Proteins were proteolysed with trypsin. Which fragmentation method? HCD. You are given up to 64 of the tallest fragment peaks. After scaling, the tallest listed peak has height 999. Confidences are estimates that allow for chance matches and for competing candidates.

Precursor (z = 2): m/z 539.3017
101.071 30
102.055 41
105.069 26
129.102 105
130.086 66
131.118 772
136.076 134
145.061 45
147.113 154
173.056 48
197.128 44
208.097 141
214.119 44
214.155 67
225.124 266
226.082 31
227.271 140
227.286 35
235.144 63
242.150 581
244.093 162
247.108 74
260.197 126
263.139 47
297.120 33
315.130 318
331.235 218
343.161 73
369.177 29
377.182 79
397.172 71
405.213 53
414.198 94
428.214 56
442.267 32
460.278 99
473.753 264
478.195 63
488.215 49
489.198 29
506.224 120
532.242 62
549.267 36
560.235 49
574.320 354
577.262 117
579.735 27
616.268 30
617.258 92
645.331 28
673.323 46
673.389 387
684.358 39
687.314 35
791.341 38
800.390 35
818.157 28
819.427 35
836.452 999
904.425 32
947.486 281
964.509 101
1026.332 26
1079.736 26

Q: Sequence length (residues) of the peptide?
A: Residues: 9.

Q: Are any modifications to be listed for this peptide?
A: The answer is no.

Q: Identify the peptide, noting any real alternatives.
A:
- LQYVNEALK 0.99

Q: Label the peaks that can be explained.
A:
mz,ion
147.113,y1
260.197,y2
331.235,y3
460.278,y4
574.320,y5
673.389,y6
836.452,y7
964.509,y8
242.150,b2
405.213,b3
129.102,y1-H2O
130.086,y1-NH3
442.267,y4-H2O
819.427,y7-NH3
947.486,y8-NH3
473.753,y8-H2O++
225.124,b2-NH3
800.390,b7-H2O
214.155,a2
214.119,int(VN)
226.082,int(NE-H2O)
235.144,int(YV-CO)
244.093,int(NE)
263.139,int(YV)
297.120,int(NEA-H2O)
315.130,int(NEA)
343.161,int(VNE)
377.182,int(YVN)
414.198,int(VNEA)
428.214,int(NEAL)
506.224,int(YVNE)
101.071,immonium Q
102.055,immonium E
136.076,immonium Y

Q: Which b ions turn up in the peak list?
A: b2 and b3.